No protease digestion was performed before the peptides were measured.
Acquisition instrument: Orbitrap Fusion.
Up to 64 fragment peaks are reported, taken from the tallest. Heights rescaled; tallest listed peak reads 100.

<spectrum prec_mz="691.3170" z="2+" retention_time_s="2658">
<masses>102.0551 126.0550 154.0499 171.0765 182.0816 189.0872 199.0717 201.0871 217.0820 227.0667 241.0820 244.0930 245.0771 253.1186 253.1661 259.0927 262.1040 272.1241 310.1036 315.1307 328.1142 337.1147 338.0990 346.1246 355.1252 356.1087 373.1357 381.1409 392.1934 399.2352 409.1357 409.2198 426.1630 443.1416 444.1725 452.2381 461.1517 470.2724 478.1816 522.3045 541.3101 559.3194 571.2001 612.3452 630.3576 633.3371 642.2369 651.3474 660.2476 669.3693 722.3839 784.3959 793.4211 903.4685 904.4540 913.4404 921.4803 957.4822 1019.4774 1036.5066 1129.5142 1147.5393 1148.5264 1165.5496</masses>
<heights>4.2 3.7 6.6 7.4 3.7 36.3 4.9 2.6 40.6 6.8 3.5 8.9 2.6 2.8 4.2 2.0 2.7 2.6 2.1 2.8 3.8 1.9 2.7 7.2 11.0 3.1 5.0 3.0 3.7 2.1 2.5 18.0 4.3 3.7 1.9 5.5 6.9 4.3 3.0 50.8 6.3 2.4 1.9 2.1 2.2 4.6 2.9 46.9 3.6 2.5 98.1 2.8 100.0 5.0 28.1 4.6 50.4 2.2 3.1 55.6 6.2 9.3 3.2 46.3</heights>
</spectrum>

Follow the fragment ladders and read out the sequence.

Precursor record: m/z 691.3170 | charge 2+ | neutral mass 1380.619 Da.

The y ions, taken from the C-terminus, build up from water plus a proton (19.018):
y1 182.0816: +163.0638 = Y
y2 253.1186: +71.0370 = A
y3 409.2198: +156.1012 = R
y4 522.3045: +113.0847 = L/I
y5 651.3474: +129.0429 = E
y6 722.3839: +71.0365 = A
y7 793.4211: +71.0372 = A
y8 921.4803: +128.0592 = Q
y9 1036.5066: +115.0263 = D
y10 1165.5496: +129.0430 = E
Whole peptide (MH+) minus the last y ion: 216.08 = a mass that would fit C + L/I, or D + T, or E + S

b ladder (N-terminus first), start = proton (1.007):
b2 217.0820: +216.0747 = a mass that would fit C + L/I, or D + T, or E + S
b3 346.1246: +129.0426 = E
b4 461.1517: +115.0271 = D
b6 660.2476: +199.0959 = a mass that would fit A + Q
b? 1129.5142: +469.2666 = an open gap
Spacing between the final b ion and MH+ minus water: 234.10 = a mass that would fit A + Y, or F + S, or H + P

Sequence with mass gaps: {216.0747}EDQAAELRAY. Any L could be I.

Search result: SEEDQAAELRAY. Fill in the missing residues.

SE weighs 216.075, for the gap of 216.0747.
Peptide mass: 1380.616 Da (calculated).

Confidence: 99%
Identified fragments: 182.08: y1 +Y, 253.12: y2 +A, 409.22: y3 +R, 522.30: y4 +L, 651.35: y5 +E, 722.38: y6 +A, 793.42: y7 +A, 921.48: y8 +Q, 1036.51: y9 +D, 1165.55: y10 +E, 217.08: b2 +SE, 346.12: b3 +E, 461.15: b4 +D, 660.25: b6 +QA, 1129.51: b10, 392.19: y3-17, 633.34: y5-18, 903.47: y8-18, 904.45: y8-17, 452.24: y8-18^2, 1019.48: y9-17, 1147.54: y10-18, 1148.53: y10-17, 199.07: b2-18, 328.11: b3-18, 443.14: b4-18, 571.20: b5-18, 642.24: b6-18, 189.09: a2, 201.09: AE internal, 227.07: ED-18 internal, 241.08: EE-18 internal, 244.09: DQ internal, 245.08: ED internal, 259.09: EE internal, 272.12: AAE internal, 315.13: DQA internal, 355.13: EDQ-18 internal, 373.14: EDQ internal, 399.24: ELR internal, 444.17: EDQA internal, 470.27: AELR internal, 102.06: imm E